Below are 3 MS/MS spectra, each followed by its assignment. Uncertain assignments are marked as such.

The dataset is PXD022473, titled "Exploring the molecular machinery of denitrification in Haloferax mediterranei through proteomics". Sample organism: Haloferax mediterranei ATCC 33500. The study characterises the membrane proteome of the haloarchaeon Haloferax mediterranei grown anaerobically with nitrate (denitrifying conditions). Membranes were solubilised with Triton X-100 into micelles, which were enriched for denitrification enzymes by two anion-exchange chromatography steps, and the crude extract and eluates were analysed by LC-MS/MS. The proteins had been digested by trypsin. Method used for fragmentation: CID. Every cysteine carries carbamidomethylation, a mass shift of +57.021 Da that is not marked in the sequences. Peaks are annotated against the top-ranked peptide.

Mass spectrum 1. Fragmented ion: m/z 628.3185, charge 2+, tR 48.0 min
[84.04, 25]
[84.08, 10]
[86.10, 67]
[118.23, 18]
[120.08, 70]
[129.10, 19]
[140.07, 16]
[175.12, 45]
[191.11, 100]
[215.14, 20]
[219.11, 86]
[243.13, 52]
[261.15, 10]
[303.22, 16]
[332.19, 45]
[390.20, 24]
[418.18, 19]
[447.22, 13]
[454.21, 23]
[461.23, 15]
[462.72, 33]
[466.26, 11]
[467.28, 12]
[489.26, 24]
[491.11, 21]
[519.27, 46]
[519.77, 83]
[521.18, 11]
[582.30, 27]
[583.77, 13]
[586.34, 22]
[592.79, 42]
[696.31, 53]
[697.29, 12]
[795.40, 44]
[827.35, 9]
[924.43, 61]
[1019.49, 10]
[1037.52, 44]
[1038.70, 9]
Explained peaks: 191.11 is a2, 219.11 is b2, 120.08 is F immonium, 86.10 is L/I immonium, 924.43 is y7, 696.31 is y5, 243.13 is internal LE, 519.27 is y8²⁺, 332.19 is b3, 175.12 is y1, 1037.52 is y8, 795.40 is y6, 592.79 is y9²⁺, 462.72 is y7²⁺, 84.04 is E-H2O immonium, 454.21 is y7-NH3²⁺, 303.22 is y2, 84.08 is K-NH3 immonium, 1019.49 is y8-H2O
Suggested sequence: AFLEVDDYKR (confidence 0.99)
Matched intensity: 68%
Taxon: Haloferax mediterranei

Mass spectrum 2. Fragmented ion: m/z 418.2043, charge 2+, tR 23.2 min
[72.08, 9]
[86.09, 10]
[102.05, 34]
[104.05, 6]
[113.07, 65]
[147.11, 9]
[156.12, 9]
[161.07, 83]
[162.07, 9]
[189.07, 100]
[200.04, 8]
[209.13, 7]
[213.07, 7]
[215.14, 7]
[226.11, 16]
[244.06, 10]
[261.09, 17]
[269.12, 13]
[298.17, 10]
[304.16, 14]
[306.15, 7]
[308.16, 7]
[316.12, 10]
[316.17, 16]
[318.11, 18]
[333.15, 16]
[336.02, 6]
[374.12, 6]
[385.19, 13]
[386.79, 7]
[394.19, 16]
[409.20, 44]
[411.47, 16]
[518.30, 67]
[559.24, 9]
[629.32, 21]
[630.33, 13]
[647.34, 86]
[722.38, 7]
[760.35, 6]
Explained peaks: 189.07 is b2, 647.34 is y5, 161.07 is a2, 518.30 is y4, 409.20 is p-H2O²⁺, 102.05 is E immonium, 629.32 is y5-H2O, 318.11 is b3, 261.09 is internal ME, 304.16 is y2, 86.09 is L/I immonium, 215.14 is internal TL, 760.35 is y6-H2O, 104.05 is M immonium
Suggested sequence: GMETLER (confidence 0.55)

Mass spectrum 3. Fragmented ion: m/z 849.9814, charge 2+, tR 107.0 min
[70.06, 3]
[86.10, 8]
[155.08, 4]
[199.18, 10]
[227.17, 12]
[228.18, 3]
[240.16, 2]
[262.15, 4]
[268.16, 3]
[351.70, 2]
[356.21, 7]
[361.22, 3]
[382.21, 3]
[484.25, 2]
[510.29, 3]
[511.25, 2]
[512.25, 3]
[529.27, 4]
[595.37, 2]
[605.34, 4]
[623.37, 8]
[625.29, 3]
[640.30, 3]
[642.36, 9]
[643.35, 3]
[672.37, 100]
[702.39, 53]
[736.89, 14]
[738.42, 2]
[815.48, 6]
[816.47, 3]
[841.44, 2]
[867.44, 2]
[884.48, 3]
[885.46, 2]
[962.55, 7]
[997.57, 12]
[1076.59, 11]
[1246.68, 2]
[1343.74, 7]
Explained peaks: 672.37 is y12²⁺, 702.39 is y6, 736.89 is y13²⁺, 227.17 is b2, 997.57 is b9, 1076.59 is y9, 199.18 is a2, 642.36 is internal PGINFI, 623.37 is b6, 86.10 is L/I immonium, 1343.74 is y12, 962.55 is y8, 356.21 is b3, 815.48 is y7, 605.34 is y5, 262.15 is y2, 884.48 is b8, 382.21 is internal PGIN, 268.16 is internal PGI, 70.06 is P immonium, 510.29 is b5, 361.22 is y3, 1246.68 is y11
Suggested sequence: LLEPGINFIPPFVSR (confidence 0.99)
Matched intensity: 87%
Taxon: Haloferax mediterranei